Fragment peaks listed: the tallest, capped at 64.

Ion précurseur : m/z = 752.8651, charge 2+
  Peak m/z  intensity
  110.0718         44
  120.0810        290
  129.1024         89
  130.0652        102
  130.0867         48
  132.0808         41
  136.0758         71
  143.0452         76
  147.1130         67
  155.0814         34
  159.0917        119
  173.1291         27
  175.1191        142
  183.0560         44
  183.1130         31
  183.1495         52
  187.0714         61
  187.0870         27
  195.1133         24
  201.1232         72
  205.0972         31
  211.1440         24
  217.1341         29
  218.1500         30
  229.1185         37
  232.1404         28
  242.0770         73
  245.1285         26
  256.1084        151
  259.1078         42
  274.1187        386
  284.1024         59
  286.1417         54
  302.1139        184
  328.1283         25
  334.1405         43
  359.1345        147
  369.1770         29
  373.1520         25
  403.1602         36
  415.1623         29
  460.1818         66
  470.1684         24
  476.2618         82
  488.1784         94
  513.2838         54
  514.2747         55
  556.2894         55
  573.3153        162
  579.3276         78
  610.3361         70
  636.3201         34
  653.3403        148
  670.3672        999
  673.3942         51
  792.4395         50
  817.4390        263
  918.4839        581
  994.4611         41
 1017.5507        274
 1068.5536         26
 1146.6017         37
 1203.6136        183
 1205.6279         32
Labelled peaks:
y1 175.1191
y2 232.1404
y4 476.2618
y5 573.3153
y6 670.3672
y7 817.4390
y8 918.4839
y9 1017.5507
y10 1146.6017
y11 1203.6136
b2 302.1139
b3 359.1345
b4 488.1784
y5-NH3 556.2894
y6-NH3 653.3403
b2-H2O 284.1024
b4-H2O 470.1684
a2 274.1187
a4 460.1818
internal VT-CO 173.1291
internal VT-H2O 183.1130
internal GE 187.0714
internal PP 195.1133
internal VT 201.1232
internal FG 205.0972
internal FP-CO 217.1341
internal EV 229.1185
internal FP 245.1285
internal GEV 286.1417
internal WGE 373.1520
immonium F 120.0810
immonium W 159.0917
Leading candidate: N[+0.9840]WGEVTFPPPFGR
Chance of being right: 99%
Modified residues: deamidation on N1
Elemental formula: C72H97N17O19
Monoisotopic mass: 1503.7147 Da
Cleavages seen: 10 of 12

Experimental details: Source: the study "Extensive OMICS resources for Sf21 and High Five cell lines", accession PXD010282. Species listed for the study: Spodoptera frugiperda and Trichoplusia ni. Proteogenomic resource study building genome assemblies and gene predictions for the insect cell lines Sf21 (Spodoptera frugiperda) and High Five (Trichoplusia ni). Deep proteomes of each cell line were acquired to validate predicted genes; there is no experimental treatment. The sample: strain: Sf21; material: cells; extract: tryptic peptides, high pH reversed-phase prefractionated; method: MaxQuant Andromeda peak list, HCD FTMS. The proteins were cleaved with trypsin. Multiply charged fragments may be listed at their singly charged m/z, since the data were charge-deconvoluted.